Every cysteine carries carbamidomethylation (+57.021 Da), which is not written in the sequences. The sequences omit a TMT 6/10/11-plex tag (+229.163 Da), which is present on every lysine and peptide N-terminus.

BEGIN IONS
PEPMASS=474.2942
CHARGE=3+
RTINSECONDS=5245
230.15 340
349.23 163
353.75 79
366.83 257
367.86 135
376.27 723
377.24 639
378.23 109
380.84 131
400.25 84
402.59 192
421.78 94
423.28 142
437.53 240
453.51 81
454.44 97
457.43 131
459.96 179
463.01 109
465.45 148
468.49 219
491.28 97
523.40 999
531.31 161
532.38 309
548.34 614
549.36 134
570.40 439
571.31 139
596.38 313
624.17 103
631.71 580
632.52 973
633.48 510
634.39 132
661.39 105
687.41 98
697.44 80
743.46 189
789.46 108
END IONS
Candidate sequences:
#1 RVQFLGDK, confident, 99%
Modified residues: only the fixed ones
Chemical formula: C59[13C]8H111N15[15N]2O16
Calculated mass: 1419.8604 Da
Matched intensity: 34%
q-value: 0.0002
From protein: B-cell receptor CD22 (CD22, P20273)
Residues the ladder does not order: R1-F4
Peak labels: 523.40 b7^2, 376.27 y1, 548.34 y3, 596.38 b3-NH3, 437.53 b5^2, 531.31 y3-NH3, 549.36 y3+i, 380.84 b4^2, 661.39 y4, 491.28 y2

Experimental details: Species sampled: Homo sapiens. The peptides result from digestion with trypsin. Which instrument and fragmentation? Orbitrap Fusion and CID. Fragments were measured at unit resolution, so match them within 0.5 m/z.